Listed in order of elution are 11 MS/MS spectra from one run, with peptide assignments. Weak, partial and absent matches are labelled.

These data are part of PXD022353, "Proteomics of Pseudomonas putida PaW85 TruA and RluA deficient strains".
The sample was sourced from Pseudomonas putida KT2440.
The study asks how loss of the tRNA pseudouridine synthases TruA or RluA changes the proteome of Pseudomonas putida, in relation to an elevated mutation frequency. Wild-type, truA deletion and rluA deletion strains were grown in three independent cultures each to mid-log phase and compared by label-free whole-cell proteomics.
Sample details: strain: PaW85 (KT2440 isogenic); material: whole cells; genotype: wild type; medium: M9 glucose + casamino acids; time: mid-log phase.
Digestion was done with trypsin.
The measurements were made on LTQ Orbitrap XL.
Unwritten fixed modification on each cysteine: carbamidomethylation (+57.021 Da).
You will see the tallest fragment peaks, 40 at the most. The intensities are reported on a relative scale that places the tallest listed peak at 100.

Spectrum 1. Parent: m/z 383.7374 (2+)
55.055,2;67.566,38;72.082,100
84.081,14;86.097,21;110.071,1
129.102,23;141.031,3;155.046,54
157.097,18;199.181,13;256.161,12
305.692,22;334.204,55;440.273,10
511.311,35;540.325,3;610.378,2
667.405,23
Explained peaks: 72.08 imm V; 84.08 imm K-NH3; 110.07 imm H; 129.10 a2; 157.10 b2; 305.69 y5^2+; 334.20 y6^2+; 440.27 y3; 511.31 y4; 610.38 y5; 667.41 y6
Peptide call: VGVAHRK
Posterior probability: 0.99
Calculated monoisotopic mass: 765.4610 Da
Bond coverage: 4 of 6
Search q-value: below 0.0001
Neutral mass: 765.460 Da

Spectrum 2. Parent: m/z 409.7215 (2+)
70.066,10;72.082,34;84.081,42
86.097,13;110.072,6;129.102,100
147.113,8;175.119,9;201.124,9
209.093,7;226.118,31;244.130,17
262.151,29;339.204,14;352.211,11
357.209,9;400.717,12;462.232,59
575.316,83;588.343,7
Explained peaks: 84.08 imm K-NH3; 86.10 imm L/I; 175.12 y1; 226.12 b2-H2O; 244.13 b2; 262.15 y2; 339.20 b3-H2O; 352.21 y6^2+; 400.72 precursor-H2O^2+; 462.23 y4; 575.32 y5
Peptide call: DKLAESR
Posterior probability: 0.99
Calculated monoisotopic mass: 817.4294 Da
Bond coverage: 5 of 6
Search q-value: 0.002
Neutral mass: 817.428 Da

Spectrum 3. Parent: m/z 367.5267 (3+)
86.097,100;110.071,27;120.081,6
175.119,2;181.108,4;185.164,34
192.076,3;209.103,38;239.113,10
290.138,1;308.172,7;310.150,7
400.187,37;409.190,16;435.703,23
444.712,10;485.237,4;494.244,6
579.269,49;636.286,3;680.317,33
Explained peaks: 86.10 imm L/I; 110.07 imm H; 120.08 imm F; 175.12 y1; 181.11 internal-AH-CO; 185.16 a2; 209.10 internal-AH; 239.11 internal-HT; 290.14 y4^2+; 308.17 internal-VAH; 310.15 internal-AHT; 400.19 y6-H2O^2+; 409.19 y6^2+; 435.70 y7-H2O^2+; 444.71 y7^2+; 485.24 y8-H2O^2+; 494.24 y8^2+; 579.27 y4; 680.32 y5
Peptide call: LVAHTPCFR
Posterior probability: 0.99
Calculated monoisotopic mass: 1099.5597 Da
Bond coverage: 6 of 8
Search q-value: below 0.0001
Neutral mass: 1099.558 Da

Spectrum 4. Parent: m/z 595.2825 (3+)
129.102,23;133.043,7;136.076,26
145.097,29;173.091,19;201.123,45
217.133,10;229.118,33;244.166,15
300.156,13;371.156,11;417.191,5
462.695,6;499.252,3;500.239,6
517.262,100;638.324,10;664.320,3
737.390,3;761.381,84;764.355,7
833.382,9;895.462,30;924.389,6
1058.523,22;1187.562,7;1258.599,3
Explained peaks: 129.10 y1-H2O; 133.04 imm C(cam); 136.08 imm Y; 145.10 a2; 173.09 b2; 371.16 internal-PGTD; 462.70 b8^2+; 499.25 y5-H2O; 500.24 y5-NH3; 517.26 y5; 664.32 y6; 761.38 y7; 764.36 b7; 833.38 y15-NH3^2+; 924.39 b8
Peptide call: TAGKDYQCVPFPGTDK
Posterior probability: 0.90
Calculated monoisotopic mass: 1782.8247 Da
Bond coverage: 6 of 15
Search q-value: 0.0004
Neutral mass: 1782.826 Da

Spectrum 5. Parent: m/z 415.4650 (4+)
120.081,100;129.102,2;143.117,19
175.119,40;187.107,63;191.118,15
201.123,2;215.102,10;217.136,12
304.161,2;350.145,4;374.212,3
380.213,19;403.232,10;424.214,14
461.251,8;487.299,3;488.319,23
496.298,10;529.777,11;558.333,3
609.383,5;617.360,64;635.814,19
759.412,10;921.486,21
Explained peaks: 120.08 imm F; 175.12 y1; 191.12 a2; 350.15 internal-PDH; 374.21 y3; 424.21 y11^3+; 461.25 y8^2+; 487.30 y4; 529.78 y9^2+; 558.33 y5; 635.81 y11^2+; 921.49 y8
Peptide call: FAGLPDHPEHALAQR
Posterior probability: 0.99
Calculated monoisotopic mass: 1657.8325 Da
Bond coverage: 7 of 14
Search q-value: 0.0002
Neutral mass: 1657.831 Da

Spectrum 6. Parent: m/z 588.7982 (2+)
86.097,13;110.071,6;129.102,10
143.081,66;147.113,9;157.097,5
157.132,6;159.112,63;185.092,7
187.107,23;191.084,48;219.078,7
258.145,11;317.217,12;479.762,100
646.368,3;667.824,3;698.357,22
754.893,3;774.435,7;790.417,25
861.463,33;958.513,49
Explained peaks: 86.10 imm L/I; 129.10 y1-H2O; 147.11 y1; 157.10 internal-PS-CO; 185.09 internal-PS; 191.08 a2; 219.08 b2; 317.22 y3; 479.76 y9^2+; 646.37 y6; 774.44 y7; 861.46 y8; 958.51 y9
Peptide call: SMPSQTLDGLK
Posterior probability: 0.99
Calculated monoisotopic mass: 1175.5856 Da
Bond coverage: 6 of 10
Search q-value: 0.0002
Neutral mass: 1175.582 Da

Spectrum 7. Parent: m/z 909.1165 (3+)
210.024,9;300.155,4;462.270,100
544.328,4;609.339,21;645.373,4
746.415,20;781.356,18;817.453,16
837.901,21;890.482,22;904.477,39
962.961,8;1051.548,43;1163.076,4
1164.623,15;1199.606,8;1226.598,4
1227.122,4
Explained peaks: 544.33 y6; 645.37 y7; 746.42 y8; 781.36 b12^2+; 817.45 y9; 837.90 b13^2+; 904.48 y10; 1051.55 y11; 1164.62 y12; 1226.60 y22^2+
Peptide call: LCKECENREQTLLFSATTGGAALR
Posterior probability: 0.90
Calculated monoisotopic mass: 2724.3323 Da
Bond coverage: 8 of 23
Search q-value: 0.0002
Neutral mass: 2724.328 Da

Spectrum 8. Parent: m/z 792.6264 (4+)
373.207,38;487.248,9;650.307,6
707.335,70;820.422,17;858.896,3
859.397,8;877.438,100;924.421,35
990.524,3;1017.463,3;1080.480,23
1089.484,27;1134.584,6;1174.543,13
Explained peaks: 373.21 y3; 487.25 y4; 650.31 y5; 707.34 y6; 820.42 y7; 858.90 b16^2+; 877.44 y8; 924.42 b17^2+; 990.52 y9; 1017.46 b18^2+; 1080.48 b20-H2O^2+; 1089.48 b20^2+; 1134.58 y11; 1174.54 b22^2+
Peptide call: AVGDASDKDNKHAFPYMWGSIGIGYNPEK
Posterior probability: 0.90
Calculated monoisotopic mass: 3166.4818 Da
Bond coverage: 10 of 28
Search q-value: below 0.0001
Neutral mass: 3166.476 Da

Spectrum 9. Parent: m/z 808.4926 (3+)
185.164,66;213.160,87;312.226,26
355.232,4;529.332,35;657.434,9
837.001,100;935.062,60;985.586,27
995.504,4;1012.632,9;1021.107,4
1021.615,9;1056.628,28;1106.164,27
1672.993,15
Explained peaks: 185.16 a2; 213.16 b2; 312.23 b3; 529.33 y5; 657.43 y6; 837.00 y15^2+; 935.06 y17^2+; 985.59 b10; 1012.63 y9; 1021.11 y19^2+; 1021.62 y19^2+ M+1; 1056.63 b11; 1106.16 y21^2+; 1672.99 y15
Peptide call: LVVAATPVPHAEILELIKPTLAK
Posterior probability: 0.90
Calculated monoisotopic mass: 2422.4563 Da
Bond coverage: 10 of 22
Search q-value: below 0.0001
Neutral mass: 2422.456 Da

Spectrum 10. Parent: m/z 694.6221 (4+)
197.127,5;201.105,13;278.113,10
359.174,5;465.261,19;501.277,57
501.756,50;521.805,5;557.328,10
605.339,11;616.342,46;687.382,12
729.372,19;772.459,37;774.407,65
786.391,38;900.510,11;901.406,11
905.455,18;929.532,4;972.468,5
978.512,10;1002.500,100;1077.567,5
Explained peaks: 465.26 b9^2+; 521.81 b10^2+; 557.33 b11^2+; 605.34 b6; 772.46 y7; 900.51 y8; 929.53 b9; 1002.50 b19^2+; 1077.57 y20-NH3^2+
Peptide call: LGHTPVPVQLAIGSEDNFQGQVDLIK
Posterior probability: 0.60
Neutral mass: 2774.459 Da

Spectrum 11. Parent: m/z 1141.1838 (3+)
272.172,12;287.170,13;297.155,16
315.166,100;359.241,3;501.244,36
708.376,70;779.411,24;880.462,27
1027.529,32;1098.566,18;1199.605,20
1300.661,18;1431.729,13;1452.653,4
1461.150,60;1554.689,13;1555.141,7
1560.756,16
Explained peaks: 287.17 a3; 297.16 b3-H2O; 315.17 b3; 359.24 y3; 501.24 b4; 708.38 y6; 779.41 y7; 880.46 y8; 1027.53 y9; 1098.57 y10; 1199.61 y11; 1300.66 y12; 1452.65 y25-NH3^2+; 1461.15 y25^2+; 1560.76 y14
Peptide call: NSLWPYNFGLSCCYVEMTTAFTAPHDIAR
Posterior probability: 0.90
Calculated monoisotopic mass: 3420.5366 Da
Bond coverage: 11 of 28
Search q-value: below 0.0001
Neutral mass: 3420.530 Da